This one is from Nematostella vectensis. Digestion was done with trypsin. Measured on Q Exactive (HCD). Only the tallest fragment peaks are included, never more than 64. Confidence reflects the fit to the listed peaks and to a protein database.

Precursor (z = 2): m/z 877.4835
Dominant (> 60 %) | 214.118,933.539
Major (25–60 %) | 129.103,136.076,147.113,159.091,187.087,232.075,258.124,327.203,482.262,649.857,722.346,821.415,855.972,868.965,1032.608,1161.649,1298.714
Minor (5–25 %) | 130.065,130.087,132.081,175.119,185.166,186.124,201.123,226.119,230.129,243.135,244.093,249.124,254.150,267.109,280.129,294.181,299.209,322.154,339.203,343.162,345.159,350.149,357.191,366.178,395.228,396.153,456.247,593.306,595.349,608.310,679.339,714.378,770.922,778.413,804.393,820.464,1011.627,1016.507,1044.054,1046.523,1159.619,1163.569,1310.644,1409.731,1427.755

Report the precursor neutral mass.
Multiplying (m/z − 1.00728) by 2 gives a neutral mass of 1752.952 Da.

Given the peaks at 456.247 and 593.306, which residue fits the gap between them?
With a residue mass of 137.059, histidine (H) matches the gap of 137.059.

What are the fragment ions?
y1+ 147.113, y2+ 294.181, y3+ 395.228, y4+ 482.262, y5+ 595.349, y8+ 933.539, y9+ 1032.608, y10+ 1161.649, y11+ 1298.714, y11++ 649.857, y12+ 1427.755, y12++ 714.378, y13++ 770.922, y14++ 820.464, b2+ 214.118, b3+ 327.203, b4+ 456.247, b5+ 593.306, b6+ 722.346, b7+ 821.415, b9+ 1046.523, b10+ 1159.619, y1-H2O+ 129.103, y1-NH3+ 130.087, y12-H2O+ 1409.731, a2+ 186.124, a3+ 299.209, precursor-NH3++ 868.965, internal LS 201.123, internal PQ 226.119, internal IE 243.135, internal TF 249.124, internal EH 267.109, internal PQI 339.203, internal HEV 366.178, internal EHE 396.153

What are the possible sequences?
[Carbamyl]-AVIEHEVPQILSTFK
Match confidence: very likely
Other contenders: n/a

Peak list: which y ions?
y1, y2, y3, y4, y5, y8, y9, y10, y11, y12, y13 and y14.